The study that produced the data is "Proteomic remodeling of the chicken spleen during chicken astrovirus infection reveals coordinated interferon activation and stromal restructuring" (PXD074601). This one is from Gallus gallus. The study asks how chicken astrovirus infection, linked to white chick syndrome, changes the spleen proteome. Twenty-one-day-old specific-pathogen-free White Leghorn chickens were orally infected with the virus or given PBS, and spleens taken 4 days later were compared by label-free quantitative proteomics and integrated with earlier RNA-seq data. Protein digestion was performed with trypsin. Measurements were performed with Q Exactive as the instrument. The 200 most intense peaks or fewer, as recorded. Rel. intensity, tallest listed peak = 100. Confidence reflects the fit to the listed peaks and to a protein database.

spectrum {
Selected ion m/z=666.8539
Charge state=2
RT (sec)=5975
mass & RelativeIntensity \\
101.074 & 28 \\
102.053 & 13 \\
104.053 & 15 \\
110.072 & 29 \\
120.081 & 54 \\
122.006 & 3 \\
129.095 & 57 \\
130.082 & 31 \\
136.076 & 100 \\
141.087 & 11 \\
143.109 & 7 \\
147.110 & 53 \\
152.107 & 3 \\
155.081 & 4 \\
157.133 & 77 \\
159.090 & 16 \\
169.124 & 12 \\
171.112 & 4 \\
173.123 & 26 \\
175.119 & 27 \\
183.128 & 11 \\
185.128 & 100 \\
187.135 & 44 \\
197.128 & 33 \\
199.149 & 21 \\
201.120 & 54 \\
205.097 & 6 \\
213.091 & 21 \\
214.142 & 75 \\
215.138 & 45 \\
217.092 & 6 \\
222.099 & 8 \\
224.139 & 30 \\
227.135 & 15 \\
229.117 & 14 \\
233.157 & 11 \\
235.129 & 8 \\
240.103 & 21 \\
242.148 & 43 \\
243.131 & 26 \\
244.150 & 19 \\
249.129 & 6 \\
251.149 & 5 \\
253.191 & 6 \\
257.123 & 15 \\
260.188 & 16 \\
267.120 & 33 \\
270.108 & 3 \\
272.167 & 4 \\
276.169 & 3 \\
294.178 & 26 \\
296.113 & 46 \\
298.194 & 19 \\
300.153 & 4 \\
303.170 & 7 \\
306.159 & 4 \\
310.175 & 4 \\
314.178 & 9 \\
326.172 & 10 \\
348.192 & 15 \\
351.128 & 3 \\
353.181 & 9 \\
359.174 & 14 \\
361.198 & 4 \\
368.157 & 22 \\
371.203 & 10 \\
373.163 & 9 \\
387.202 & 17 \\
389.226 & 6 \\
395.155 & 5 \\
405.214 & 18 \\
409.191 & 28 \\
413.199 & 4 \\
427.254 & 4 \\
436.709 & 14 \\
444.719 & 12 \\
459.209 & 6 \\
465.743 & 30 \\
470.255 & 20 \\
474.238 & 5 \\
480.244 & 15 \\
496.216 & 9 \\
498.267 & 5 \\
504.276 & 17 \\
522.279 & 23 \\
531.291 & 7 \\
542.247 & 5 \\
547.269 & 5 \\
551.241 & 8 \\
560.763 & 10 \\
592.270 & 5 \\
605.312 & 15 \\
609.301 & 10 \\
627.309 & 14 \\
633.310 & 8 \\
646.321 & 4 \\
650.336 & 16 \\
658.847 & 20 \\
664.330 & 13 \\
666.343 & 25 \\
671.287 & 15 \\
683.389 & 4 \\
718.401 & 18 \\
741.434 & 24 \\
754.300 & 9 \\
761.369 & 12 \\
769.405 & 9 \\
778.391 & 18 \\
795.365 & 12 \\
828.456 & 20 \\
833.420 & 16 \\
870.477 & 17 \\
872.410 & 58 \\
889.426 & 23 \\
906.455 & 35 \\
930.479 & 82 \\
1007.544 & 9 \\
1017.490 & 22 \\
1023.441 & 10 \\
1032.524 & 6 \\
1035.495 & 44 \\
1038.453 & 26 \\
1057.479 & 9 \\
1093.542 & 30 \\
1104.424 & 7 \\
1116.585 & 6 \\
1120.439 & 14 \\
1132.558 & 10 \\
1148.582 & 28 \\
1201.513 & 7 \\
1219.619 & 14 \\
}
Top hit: LALEQQQLLC(+45.99)K
Estimated confidence: almost certain, 99%
Chemical formula: C57H101N15O17S2
Intensity explained: 20%
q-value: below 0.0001
Residues whose order the peaks leave open: C10-K11
Identified fragments: 185.128 is b2 | 157.133 is a2 | 296.113 is y2 | 1035.495 is y8 | 906.455 is y7 | 1148.582 is y9 | 409.191 is y3 | 889.426 is y7-NH3 | 522.279 is y4 | 1017.490 is y8-H2O | 778.391 is y6 | 650.336 is y5 | 1219.619 is y10 | 761.369 is y6-NH3 | 633.310 is y5-NH3 | 498.267 is internal QQQL | 427.254 is b4